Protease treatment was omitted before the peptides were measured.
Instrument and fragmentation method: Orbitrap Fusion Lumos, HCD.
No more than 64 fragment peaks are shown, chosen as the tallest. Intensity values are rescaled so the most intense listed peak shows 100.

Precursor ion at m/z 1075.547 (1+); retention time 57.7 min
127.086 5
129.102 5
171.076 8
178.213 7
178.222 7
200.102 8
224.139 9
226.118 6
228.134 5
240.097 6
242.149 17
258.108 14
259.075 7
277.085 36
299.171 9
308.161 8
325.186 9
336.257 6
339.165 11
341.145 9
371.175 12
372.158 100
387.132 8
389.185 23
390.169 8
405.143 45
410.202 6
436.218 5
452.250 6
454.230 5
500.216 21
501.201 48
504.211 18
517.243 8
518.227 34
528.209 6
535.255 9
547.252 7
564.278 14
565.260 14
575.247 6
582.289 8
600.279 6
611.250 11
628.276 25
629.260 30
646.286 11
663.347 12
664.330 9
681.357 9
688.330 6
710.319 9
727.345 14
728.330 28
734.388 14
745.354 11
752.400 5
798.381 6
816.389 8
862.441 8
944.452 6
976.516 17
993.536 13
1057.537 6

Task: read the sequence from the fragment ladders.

In neutral form, the 1+ precursor at m/z 1075.547 has a mass of 1074.540 Da.

With a proton (1.007) as the starting point, the b ladder from the N-terminus reads:
b2 242.149: +241.142 = a gap that may be L/I + Q (this step gives no order)
b3 389.185: +147.036 = M(+15.99)
b4 518.227: +129.042 = E
b5 646.286: +128.059 = Q
b6 745.354: +99.068 = V
b7 816.389: +71.035 = A
b8 944.452: +128.063 = Q
From the end of the b ladder to the whole peptide (MH+, less water): 113.08 = L/I

Together the steps give [gap 241.142]M[+15.9949]EQVAQL, with each open stretch written as its mass. I and L are not distinguished.

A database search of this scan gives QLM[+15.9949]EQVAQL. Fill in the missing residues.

- QL: calculated 241.143, observed 241.142
Total: 1074.538 Da calculated, 1074.540 Da from the precursor.

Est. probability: 99%
Explained peaks:
- b2, 242.149
- internal QVA, 299.171
- b3-CH4SO, 325.186
- internal LM[+15.9949]E-H2O, 372.158
- internal M[+15.9949]EQ-H2O, 387.132
- b3, 389.185
- internal LM[+15.9949]E, 390.169
- internal M[+15.9949]EQ, 405.143
- b4-CH4SO, 454.230
- b4-H2O, 500.216
- b4-NH3, 501.201
- internal M[+15.9949]EQV, 504.211
- b4, 518.227
- b5-CH4SO, 582.289
- b5-H2O, 628.276
- b5-NH3, 629.260
- b5, 646.286
- b6-CH4SO, 681.357
- b6-H2O, 727.345
- b6-NH3, 728.330
- b6, 745.354
- b7-H2O, 798.381
- b7, 816.389
- b8, 944.452
- precursor-H2O, 1057.537